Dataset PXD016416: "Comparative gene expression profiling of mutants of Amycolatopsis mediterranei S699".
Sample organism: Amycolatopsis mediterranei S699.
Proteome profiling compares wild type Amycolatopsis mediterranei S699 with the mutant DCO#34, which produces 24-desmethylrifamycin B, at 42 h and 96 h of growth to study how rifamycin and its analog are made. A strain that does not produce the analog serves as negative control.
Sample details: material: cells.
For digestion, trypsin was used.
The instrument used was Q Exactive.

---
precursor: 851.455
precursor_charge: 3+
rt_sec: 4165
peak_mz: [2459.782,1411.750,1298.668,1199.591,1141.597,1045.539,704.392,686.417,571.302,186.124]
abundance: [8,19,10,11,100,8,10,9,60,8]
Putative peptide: GKPFDLNLGAGEVIPGWDQGLAGIK
Confidence in the match: tentative
Close rivals: nothing close
Observed mass: 2551.343 Da
Peak assignments:
y11: 1141.60
y11++: 571.30
b14: 1411.75
b12: 1199.59
b13: 1298.67
y7: 686.42
b2: 186.12